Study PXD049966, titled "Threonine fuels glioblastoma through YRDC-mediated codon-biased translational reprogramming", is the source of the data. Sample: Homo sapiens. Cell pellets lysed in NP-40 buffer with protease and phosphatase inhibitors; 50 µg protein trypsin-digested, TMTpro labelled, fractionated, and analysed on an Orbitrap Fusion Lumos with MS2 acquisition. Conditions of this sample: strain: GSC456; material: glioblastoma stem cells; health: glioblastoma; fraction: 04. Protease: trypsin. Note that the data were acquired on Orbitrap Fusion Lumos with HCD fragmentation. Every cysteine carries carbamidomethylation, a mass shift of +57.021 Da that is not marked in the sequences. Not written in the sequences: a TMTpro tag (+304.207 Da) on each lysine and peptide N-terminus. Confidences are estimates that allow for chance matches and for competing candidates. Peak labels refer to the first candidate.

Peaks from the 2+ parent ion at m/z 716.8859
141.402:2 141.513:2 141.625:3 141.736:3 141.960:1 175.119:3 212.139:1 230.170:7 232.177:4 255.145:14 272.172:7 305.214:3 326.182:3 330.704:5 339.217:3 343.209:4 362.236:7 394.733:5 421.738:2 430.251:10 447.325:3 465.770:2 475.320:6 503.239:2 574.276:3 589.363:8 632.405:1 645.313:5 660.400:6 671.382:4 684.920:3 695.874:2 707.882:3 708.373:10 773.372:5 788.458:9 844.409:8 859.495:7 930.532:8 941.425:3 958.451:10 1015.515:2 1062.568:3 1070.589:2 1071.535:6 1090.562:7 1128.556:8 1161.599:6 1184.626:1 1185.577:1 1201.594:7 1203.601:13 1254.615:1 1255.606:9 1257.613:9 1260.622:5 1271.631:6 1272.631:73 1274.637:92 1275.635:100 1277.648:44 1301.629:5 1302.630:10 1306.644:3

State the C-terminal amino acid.
R = arginine.

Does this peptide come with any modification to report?
Negative.

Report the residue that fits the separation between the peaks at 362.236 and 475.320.
Gap of 113.084 observed, consistent with residue mass 113.084 for leucine or isoleucine (L/I).

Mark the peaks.
y1 (175.119), y2 (272.172), y3 (343.209), y4 (503.239), y5 (574.276), y6 (645.313), y7 (773.372), y8 (844.409), y9 (958.451), y10 (1071.535), b1 (362.236), b2 (475.320), b3 (589.363), b4 (660.400), b5 (788.458), b6 (859.495), b7 (930.532), b8 (1090.562), b9 (1161.599), y2-NH3 (255.145), y3-NH3 (326.182), y9-NH3 (941.425), a2 (447.325), a4 (632.405), a8 (1062.568), precursor-H2O 2+ (707.882), precursor-NH3 2+ (708.373), tag ion (305.214)

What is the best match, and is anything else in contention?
{"GLNAQAACAPR": 0.99}

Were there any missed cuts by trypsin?
Zero.